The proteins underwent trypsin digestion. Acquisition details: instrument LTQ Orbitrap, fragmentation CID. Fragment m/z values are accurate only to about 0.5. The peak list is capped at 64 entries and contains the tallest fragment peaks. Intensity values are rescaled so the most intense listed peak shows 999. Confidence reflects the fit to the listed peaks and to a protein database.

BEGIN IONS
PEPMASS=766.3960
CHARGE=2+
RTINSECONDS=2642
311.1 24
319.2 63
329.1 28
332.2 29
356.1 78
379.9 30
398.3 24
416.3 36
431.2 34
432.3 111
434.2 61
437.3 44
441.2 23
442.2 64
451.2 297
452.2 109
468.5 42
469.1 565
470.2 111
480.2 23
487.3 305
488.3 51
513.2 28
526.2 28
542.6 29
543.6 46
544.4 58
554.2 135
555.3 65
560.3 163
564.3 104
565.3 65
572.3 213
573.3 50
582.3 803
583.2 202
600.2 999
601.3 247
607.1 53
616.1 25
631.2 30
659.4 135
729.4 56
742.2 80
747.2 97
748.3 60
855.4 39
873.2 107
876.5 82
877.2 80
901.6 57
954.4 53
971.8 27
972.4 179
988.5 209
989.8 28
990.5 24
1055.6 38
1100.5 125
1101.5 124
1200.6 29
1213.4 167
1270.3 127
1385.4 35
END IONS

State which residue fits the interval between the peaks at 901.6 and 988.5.
The step is 86.9; serine (S) has residue mass 87.0 and matches it.

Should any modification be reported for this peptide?
No, none.

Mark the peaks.
319.2 is y3, 332.2 is b3, 431.2 is b4, 432.3 is y4, 451.2 is y8²⁺, 526.2 is b5-H2O, 544.4 is b5, 560.3 is y5, 631.2 is b6, 659.4 is y6, 742.2 is b7-H2O, 855.4 is b8-H2O, 873.2 is b8, 901.6 is y8, 954.4 is b9-H2O, 972.4 is b9, 988.5 is y9, 1100.5 is b10, 1200.6 is y11, 1213.4 is b11, 1270.3 is b12

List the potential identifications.
SDEVLSELVQLGDK, 99%

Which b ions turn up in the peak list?
b3, b4, b5, b6, b8, b9, b10, b11 and b12.